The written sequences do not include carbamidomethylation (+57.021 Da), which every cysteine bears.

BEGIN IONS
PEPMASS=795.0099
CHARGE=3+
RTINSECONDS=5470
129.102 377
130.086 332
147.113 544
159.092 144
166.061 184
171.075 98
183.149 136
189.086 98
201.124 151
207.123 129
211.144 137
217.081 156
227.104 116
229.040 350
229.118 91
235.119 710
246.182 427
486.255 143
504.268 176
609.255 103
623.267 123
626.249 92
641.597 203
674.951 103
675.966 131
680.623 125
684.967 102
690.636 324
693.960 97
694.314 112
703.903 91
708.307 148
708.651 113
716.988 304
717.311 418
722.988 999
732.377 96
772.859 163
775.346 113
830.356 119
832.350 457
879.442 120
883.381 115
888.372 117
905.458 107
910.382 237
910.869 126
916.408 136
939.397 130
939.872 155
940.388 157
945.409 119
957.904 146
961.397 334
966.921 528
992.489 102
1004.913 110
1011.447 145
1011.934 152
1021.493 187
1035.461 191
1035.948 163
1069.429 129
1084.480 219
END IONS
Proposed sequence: TDPHLCDFLETHFLDEEVK, carrying a calcium ion in place of two protons (+37.947 Da) at an undetermined site
Conf.: 0.90
Next best: nothing close
Protein: Ferritin light chain (FTL, P02792) | Location: 122-140 | Organism: Homo sapiens | Precursor neutral mass: 2382.008 Da
Fragment matches: [(147.113, "y1"), (246.182, "y2"), (504.268, "y4"), (732.377, "y6"), (879.442, "y7"), (772.859, "y12²⁺"), (830.356, "y13²⁺"), (910.382, "y14²⁺"), (966.921, "y15²⁺"), (1035.461, "y16²⁺"), (690.636, "y16³⁺"), (722.988, "y17³⁺"), (217.081, "b2"), (940.388, "b15²⁺"), (1004.913, "b16²⁺"), (1069.429, "b17²⁺"), (129.102, "y1-H2O"), (130.086, "y1-NH3"), (486.255, "y4-H2O"), (957.904, "y15-H2O²⁺"), (189.086, "a2")]

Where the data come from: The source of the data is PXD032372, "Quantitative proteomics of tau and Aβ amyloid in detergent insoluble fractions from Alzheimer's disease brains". Origin (species): Homo sapiens. 1% sarkosyl extraction of frontal cortex, 100,000g pellet, trypsin or Lys-N digestion, stable isotope labelled standards, label-free LC-MS/MS on Orbitrap. Sample details: material: frontal cortex; clinical group: Alzheimer's disease. The peptides come from proteins digested with trypsin. These are HCD spectra acquired on Orbitrap Eclipse.